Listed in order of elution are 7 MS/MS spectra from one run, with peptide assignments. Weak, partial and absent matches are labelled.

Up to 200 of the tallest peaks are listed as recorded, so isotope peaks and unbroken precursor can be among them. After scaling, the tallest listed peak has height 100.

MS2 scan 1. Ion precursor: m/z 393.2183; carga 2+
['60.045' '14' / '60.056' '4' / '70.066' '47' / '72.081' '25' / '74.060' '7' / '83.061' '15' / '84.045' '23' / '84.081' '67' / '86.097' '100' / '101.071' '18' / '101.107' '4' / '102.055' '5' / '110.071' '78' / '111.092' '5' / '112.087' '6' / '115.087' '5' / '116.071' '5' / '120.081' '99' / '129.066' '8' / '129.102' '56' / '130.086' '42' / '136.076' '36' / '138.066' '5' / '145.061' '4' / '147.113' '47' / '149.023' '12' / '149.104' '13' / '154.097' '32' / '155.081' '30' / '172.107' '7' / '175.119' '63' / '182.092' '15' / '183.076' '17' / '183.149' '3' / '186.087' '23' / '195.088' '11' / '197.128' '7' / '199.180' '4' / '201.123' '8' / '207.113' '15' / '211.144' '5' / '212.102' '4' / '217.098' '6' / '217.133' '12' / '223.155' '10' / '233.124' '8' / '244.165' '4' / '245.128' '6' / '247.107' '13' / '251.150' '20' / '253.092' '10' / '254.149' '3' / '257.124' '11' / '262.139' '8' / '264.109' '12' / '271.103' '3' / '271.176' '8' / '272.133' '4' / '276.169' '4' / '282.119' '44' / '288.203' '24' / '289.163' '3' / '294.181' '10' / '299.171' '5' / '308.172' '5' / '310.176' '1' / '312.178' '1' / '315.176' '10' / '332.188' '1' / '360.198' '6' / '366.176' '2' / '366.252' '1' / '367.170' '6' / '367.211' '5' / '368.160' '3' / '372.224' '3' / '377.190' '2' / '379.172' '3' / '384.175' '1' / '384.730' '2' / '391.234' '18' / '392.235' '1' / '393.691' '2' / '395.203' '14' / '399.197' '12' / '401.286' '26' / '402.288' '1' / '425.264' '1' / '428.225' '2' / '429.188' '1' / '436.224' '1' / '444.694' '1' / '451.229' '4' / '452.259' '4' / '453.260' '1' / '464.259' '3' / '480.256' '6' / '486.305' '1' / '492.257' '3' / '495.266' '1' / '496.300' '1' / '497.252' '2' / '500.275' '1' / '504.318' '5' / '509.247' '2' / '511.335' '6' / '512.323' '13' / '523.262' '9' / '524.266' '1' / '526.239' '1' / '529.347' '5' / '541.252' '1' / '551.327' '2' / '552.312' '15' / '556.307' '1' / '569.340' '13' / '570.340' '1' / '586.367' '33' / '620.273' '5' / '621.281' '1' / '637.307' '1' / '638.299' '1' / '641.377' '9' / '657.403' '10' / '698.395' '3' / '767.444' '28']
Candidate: SGHLPFK
Probability correct: 99%
Formula: C37H56N10O9
Backbone bonds with an ion: 6 of 6
Protein's organism: Schistosoma mansoni
Neutral mass: 784.422 Da
Ions assigned: 60.05 = a1, 70.07 = immonium P, 84.08 = immonium K-NH3, 86.10 = immonium L/I, 101.11 = immonium K, 110.07 = immonium H, 120.08 = immonium F, 129.10 = y1-H2O, 130.09 = y1-NH3, 145.06 = b2, 147.11 = y1, 264.11 = b3-H2O, 276.17 = y2-H2O, 282.12 = b3, 294.18 = y2, 308.17 = GHL internal, 367.21 = a4, 377.19 = b4-H2O, 391.23 = y3, 392.24 = y3 13C, 395.20 = b4, 464.26 = a5, 486.31 = y4-H2O, 492.26 = b5, 504.32 = y4, 641.38 = y5, 698.40 = y6
Probably co-isolated: QAGQLLR (2+), giving 175.12 = y1, 257.12 = b3, 288.20 = y2, 401.29 = y3, 529.35 = y4, 586.37 = y5, 657.40 = y6

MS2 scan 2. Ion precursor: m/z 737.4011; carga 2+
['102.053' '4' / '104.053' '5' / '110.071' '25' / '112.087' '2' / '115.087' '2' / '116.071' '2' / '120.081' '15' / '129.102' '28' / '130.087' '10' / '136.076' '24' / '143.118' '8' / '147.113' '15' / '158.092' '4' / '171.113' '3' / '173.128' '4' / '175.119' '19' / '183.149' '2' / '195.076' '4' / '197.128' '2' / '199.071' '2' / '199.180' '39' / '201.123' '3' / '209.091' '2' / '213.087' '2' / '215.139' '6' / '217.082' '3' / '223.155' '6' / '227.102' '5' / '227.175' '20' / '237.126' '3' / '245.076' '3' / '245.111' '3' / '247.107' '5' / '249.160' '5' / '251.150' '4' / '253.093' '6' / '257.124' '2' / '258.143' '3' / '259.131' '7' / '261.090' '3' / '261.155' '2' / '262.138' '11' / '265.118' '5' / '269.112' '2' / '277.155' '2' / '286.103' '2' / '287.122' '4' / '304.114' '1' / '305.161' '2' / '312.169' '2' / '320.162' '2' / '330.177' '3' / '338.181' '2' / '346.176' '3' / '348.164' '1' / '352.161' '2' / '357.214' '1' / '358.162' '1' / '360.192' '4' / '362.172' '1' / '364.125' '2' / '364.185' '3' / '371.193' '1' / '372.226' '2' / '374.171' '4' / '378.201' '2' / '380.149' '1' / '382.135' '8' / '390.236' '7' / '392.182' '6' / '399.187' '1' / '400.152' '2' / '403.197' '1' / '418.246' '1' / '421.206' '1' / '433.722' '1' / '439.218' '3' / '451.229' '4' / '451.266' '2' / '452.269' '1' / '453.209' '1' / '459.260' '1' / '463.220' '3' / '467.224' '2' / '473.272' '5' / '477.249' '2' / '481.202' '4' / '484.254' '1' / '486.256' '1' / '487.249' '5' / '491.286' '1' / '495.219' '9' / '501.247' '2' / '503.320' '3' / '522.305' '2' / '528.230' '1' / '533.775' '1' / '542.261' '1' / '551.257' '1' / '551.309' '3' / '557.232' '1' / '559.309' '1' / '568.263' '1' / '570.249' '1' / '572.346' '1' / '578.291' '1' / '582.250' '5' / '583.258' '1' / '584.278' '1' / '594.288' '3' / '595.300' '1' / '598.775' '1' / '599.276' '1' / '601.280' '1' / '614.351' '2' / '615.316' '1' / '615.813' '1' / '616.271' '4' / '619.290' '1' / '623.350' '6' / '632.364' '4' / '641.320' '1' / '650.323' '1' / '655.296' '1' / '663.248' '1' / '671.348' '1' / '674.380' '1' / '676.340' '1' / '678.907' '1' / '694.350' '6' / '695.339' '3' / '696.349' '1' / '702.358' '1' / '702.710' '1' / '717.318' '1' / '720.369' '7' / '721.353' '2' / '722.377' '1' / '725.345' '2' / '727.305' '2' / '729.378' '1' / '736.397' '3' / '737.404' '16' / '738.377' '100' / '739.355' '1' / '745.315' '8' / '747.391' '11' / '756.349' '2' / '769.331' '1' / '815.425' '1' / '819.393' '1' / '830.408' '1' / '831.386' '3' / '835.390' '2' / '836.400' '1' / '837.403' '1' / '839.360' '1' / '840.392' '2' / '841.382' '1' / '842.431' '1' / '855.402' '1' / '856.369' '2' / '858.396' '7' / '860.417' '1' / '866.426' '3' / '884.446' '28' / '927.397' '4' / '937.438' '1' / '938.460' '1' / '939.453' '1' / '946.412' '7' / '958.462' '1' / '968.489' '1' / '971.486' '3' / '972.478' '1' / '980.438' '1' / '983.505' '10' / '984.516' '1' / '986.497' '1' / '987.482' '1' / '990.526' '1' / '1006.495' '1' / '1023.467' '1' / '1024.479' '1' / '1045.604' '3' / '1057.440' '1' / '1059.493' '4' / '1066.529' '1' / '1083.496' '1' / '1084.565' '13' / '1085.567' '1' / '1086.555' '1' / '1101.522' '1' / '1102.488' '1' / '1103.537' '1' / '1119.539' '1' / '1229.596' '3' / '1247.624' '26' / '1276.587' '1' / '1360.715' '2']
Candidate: IIYTVHDEIKDK
Probability correct: 99%
Formula: C67H108N16O21
Backbone bonds with an ion: 11 of 11
Protein's organism: Schistosoma mansoni
Neutral mass: 1472.788 Da
Ions assigned: 110.07 = immonium H, 129.10 = y1-H2O, 130.09 = y1-NH3, 136.08 = immonium Y, 147.11 = y1, 173.13 = TV-CO internal, 199.18 = a2, 201.12 = TV internal, 217.08 = DE-CO internal, 227.18 = b2, 245.08 = DE internal, 245.11 = y2-NH3, 247.11 = YT-H2O internal, 249.16 = IY-CO internal, 253.09 = HD internal, 262.14 = y2, 265.12 = YT internal, 277.16 = IY internal, 338.18 = TVH internal, 346.18 = YTV-H2O internal, 352.16 = VHD internal, 357.21 = IKD internal, 358.16 = DEI internal, 360.19 = IYT-H2O internal, 364.13 = HDE-H2O internal, 364.19 = YTV internal, 372.23 = b3-H2O, 378.20 = IYT internal, 382.14 = HDE internal, 390.24 = b3, 433.72 = y7-H2O++, 453.21 = TVHD internal, 473.27 = b4-H2O, 477.25 = b8-H2O++, 481.20 = VHDE internal, 486.26 = DEIK internal, 491.29 = b4, 495.22 = HDEI internal, 501.25 = YTVH internal, 503.32 = y4, 533.78 = b9-H2O++, 572.35 = b5-H2O, 614.35 = y5-H2O, 615.32 = y10-H2O++, 615.81 = y10-NH3++, 632.36 = y5, 729.38 = y6-H2O, 737.40 = precursor++, 747.39 = y6, 842.43 = b7, 866.43 = y7-H2O, 884.45 = y7, 971.49 = b8, 983.51 = y8, 984.52 = y8 13C, 1084.57 = b9, 1085.57 = b9 13C, 1229.60 = y10-H2O, 1247.62 = y10, 1360.72 = y11

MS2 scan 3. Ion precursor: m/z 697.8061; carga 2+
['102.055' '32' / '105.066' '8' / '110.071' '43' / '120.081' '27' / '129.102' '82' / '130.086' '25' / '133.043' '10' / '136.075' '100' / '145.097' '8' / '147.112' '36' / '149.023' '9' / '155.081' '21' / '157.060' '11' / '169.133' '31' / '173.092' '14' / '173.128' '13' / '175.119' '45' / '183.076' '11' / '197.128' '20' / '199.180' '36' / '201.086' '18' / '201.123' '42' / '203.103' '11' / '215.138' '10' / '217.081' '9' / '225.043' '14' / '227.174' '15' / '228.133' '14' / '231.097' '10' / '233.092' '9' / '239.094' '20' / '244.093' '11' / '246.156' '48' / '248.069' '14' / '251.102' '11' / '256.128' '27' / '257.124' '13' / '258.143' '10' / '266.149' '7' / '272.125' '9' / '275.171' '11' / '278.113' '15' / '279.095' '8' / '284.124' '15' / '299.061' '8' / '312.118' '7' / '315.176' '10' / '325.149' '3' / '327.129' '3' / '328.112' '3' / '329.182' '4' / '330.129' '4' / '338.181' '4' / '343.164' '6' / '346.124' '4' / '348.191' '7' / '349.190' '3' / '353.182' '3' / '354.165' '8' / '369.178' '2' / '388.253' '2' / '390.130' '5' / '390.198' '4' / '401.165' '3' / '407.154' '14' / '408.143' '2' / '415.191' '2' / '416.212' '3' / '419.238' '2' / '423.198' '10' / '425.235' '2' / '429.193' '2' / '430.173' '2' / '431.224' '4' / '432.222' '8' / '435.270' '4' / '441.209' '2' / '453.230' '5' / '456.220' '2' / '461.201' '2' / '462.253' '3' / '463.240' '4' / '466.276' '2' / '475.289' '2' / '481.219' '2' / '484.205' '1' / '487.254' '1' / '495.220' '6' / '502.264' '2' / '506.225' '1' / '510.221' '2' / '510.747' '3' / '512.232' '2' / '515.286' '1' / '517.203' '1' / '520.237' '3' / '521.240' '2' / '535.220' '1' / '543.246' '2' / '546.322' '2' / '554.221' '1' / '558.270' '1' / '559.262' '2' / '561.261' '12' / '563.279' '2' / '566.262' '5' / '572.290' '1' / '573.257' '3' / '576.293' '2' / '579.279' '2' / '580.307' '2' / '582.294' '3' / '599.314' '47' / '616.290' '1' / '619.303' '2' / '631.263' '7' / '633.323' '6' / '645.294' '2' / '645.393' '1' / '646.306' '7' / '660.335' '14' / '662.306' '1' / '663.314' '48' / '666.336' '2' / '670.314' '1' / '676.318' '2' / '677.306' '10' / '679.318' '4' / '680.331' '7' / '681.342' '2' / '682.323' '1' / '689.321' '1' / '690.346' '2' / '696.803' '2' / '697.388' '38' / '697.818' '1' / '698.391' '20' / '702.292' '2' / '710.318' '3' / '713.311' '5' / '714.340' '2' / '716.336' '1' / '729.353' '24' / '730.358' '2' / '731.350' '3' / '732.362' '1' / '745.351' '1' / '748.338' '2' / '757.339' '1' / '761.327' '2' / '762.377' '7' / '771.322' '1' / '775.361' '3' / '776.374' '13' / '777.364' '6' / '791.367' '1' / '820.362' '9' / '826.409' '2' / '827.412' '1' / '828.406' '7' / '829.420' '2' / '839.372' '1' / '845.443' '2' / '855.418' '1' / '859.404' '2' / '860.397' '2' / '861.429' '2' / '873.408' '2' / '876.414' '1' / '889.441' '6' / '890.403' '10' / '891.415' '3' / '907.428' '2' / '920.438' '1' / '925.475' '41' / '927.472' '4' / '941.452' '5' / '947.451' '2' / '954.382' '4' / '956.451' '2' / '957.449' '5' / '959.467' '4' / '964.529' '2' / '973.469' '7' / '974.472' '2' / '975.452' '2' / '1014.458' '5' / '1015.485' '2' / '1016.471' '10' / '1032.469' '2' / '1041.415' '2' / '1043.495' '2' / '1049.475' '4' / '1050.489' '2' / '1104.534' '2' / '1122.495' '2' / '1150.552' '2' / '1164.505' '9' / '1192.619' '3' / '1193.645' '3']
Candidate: TEDC[+57.0215]IVNC[+57.0215]VER
Probability correct: 90%
Formula: C54H91N17O22S2
Backbone bonds with an ion: 6 of 10
Protein's organism: Schistosoma mansoni
Neutral mass: 1393.598 Da
Ions assigned: 102.06 = immonium E, 133.04 = immonium C(cam), 175.12 = y1, 203.10 = a2, 231.10 = b2, 328.11 = b3-H2O, 346.12 = b3, 677.31 = y5, 776.37 = y6, 889.44 = y7, 1032.47 = y8-NH3, 1049.48 = y8, 1164.51 = y9

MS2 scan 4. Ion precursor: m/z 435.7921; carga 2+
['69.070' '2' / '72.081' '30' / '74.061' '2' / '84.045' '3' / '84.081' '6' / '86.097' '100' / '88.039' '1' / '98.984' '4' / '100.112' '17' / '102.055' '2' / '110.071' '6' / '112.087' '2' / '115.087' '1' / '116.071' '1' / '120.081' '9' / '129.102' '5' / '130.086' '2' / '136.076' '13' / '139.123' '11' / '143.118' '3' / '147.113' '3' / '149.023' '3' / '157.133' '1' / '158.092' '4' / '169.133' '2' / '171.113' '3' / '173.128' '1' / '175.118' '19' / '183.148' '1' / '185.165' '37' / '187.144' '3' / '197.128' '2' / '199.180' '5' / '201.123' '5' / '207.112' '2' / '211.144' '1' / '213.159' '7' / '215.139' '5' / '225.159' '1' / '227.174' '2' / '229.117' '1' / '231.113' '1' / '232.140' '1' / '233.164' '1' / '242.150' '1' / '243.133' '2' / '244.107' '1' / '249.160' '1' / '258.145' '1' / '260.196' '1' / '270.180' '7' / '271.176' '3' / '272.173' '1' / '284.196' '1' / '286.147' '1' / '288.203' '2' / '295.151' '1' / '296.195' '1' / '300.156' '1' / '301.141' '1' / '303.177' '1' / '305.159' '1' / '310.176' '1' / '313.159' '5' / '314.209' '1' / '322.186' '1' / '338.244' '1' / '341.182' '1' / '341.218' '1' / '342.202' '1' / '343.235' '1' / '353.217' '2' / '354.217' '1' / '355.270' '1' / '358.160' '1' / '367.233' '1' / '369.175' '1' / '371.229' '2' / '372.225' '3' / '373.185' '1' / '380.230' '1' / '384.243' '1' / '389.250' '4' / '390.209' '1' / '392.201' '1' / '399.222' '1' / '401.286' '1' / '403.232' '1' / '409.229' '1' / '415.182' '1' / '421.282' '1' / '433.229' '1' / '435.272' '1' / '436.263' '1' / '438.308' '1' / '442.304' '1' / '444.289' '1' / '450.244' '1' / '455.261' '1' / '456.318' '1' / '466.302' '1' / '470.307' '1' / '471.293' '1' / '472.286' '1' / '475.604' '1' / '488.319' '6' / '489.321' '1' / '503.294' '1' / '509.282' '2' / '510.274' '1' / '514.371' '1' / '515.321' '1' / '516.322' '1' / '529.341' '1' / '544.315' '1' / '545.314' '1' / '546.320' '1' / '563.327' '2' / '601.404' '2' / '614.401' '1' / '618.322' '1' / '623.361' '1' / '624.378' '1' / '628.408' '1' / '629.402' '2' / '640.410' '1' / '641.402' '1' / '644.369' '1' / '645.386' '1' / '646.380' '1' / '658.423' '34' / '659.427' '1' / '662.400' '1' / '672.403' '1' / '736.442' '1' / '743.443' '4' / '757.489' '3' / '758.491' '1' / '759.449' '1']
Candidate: LVGLVTLR
Probability correct: 99%
Formula: C40H75N11O10
Backbone bonds with an ion: 7 of 7
Protein's organism: Schistosoma mansoni
Neutral mass: 869.570 Da
Ions assigned: 72.08 = immonium V, 74.06 = immonium T, 86.10 = immonium L/I, 112.09 = immonium R-NH3, 143.12 = GL-CO internal, 158.09 = y1-NH3, 171.11 = GL internal, 173.13 = VT-CO internal, 175.12 = y1, 185.17 = a2, 187.14 = TL-CO internal, 197.13 = TL-H2O internal, 201.12 = VT internal, 213.16 = b2, 215.14 = TL internal, 270.18 = b3, 271.18 = y2-NH3, 288.20 = y2, 296.20 = LVT-H2O internal, 314.21 = LVT internal, 371.23 = GLVT internal, 372.23 = y3-NH3, 389.25 = y3, 470.31 = y4-H2O, 471.29 = y4-NH3, 488.32 = y4, 489.32 = y4 13C, 601.40 = y5, 640.41 = y6-H2O, 641.40 = y6-NH3, 658.42 = y6, 659.43 = y6 13C, 757.49 = y7, 758.49 = y7 13C

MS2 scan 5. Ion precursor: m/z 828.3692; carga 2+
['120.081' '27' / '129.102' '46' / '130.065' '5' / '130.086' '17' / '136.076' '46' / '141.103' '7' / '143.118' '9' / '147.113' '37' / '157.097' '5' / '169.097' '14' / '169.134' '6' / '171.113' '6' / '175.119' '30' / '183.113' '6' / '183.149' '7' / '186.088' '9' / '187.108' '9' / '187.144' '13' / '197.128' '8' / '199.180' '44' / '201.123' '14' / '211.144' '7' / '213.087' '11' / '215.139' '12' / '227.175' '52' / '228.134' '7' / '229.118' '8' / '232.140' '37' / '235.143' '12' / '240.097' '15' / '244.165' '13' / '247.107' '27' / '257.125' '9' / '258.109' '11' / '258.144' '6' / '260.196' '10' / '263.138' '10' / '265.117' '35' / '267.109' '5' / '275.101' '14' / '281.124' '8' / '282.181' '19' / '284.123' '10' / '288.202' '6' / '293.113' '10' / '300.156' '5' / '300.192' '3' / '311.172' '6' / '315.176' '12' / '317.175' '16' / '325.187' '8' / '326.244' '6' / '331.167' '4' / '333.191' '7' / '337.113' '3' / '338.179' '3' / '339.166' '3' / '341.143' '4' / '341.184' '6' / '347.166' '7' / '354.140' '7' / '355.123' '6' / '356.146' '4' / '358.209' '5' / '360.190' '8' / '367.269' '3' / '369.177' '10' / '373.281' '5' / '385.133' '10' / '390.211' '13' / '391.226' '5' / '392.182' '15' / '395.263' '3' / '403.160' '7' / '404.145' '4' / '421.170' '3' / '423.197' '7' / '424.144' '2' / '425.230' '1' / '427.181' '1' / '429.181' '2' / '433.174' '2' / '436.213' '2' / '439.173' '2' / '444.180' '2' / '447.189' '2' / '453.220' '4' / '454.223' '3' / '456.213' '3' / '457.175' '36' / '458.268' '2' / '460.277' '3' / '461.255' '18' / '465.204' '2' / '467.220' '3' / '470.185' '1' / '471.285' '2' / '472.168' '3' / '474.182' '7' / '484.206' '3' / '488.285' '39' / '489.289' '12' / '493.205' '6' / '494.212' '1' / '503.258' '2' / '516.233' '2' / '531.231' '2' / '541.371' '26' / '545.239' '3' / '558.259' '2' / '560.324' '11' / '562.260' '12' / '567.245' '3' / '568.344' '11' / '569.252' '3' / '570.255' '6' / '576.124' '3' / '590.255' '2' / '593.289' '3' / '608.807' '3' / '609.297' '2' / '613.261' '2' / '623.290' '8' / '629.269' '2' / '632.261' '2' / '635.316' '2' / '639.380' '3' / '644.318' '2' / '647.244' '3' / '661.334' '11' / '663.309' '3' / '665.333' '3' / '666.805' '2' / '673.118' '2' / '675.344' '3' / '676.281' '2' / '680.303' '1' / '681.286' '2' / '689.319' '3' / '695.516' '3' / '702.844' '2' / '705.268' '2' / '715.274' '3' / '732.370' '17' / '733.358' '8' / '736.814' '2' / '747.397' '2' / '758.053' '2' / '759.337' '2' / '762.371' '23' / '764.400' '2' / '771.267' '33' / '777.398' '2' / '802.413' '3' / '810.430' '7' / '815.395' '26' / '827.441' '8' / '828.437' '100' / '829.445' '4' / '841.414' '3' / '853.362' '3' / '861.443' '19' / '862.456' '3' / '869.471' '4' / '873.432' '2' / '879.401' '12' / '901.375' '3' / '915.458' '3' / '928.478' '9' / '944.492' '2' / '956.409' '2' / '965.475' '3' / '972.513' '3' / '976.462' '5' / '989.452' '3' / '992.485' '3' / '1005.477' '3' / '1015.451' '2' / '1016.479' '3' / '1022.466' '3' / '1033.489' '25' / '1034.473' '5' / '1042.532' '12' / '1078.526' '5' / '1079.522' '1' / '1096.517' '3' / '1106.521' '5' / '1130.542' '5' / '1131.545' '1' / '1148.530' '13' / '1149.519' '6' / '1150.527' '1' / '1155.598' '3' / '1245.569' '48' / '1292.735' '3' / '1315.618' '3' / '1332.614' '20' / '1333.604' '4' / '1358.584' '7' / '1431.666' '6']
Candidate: EYEQNLM[+15.9949]GDVAGWK
Probability correct: 99%
Formula: C72H106N18O25S
Backbone bonds with an ion: 11 of 13
Protein's organism: Schistosoma mansoni
Neutral mass: 1654.724 Da
Ions assigned: 129.10 = y1-H2O, 130.09 = y1-NH3, 136.08 = immonium Y, 147.11 = y1, 265.12 = a2, 275.10 = b2-H2O, 293.11 = b2, 333.19 = y2, 390.21 = y3, 404.15 = b3-H2O, 461.26 = y4, 560.32 = y5, 675.34 = y6, 732.37 = y7, 759.34 = b6-H2O, 879.40 = y8, 992.49 = y9, 1042.53 = y10-CH4SO, 1106.52 = y10

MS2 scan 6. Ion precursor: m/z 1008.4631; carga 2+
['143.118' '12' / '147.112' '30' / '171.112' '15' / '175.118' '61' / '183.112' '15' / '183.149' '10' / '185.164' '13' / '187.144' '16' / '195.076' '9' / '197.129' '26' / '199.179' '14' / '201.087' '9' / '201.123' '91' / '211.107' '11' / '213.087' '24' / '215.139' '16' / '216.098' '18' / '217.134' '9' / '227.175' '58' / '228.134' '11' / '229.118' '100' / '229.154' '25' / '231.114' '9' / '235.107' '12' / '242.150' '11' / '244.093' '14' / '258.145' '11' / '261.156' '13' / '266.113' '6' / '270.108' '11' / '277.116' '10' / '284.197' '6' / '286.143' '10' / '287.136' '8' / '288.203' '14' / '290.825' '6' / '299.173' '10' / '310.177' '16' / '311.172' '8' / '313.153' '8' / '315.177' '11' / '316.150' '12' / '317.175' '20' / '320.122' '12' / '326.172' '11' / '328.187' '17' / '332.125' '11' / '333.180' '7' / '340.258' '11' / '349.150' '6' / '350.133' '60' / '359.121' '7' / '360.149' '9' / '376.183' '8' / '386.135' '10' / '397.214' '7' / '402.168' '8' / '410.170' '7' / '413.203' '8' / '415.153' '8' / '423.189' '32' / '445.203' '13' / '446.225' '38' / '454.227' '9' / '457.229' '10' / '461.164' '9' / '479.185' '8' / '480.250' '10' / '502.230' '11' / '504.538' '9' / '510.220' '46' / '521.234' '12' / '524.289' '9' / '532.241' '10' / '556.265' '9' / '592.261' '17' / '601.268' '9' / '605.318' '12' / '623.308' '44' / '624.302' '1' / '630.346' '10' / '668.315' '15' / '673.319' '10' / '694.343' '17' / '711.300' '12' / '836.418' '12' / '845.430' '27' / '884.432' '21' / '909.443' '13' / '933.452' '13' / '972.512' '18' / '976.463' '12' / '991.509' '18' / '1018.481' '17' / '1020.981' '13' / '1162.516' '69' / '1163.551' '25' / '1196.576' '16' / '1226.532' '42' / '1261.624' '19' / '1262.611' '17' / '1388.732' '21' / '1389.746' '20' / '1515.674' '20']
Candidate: VEFSDLVDAMNTALSM[+15.9949]EK
Probability correct: 99%
Formula: C85H138N20O32S2
Backbone bonds with an ion: 11 of 17
Neutral mass: 2014.912 Da
Ions assigned: 147.11 = y1, 201.12 = a2, 211.11 = b2-H2O, 229.12 = b2, 258.15 = y2-H2O, 287.14 = NTA internal, 316.15 = SDL internal, 328.19 = DLV internal, 332.13 = FSD-H2O internal, 350.13 = FSD internal, 376.18 = b3, 423.19 = y3, 445.20 = b4-H2O, 446.23 = y4-CH4SO, 510.22 = y4, 556.27 = y10++, 623.31 = y5, 630.35 = y6-CH4SO, 673.32 = b6-H2O, 694.34 = y6, 845.43 = y8-CH4SO, 909.44 = y8, 976.46 = b9, 1226.53 = y11

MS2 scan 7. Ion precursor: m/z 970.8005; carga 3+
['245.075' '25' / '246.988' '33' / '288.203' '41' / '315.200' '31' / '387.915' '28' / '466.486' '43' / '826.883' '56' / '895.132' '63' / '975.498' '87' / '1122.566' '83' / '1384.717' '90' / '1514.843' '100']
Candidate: not identified
Neutral mass: 2909.380 Da

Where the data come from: This sample is of Schistosoma mansoni origin. The study maps the proteins of the esophagus and gut of adult Schistosoma mansoni to find vaccine candidates targeted by protective immunity. Dissected esophageal fragments and male heads were compared by shotgun proteomics with the posterior third of the male body, used as a reference proteome for relative quantification. Sample details: material: male head; time: adult, 45 days after mouse infection; sex: male. The protease used was trypsin.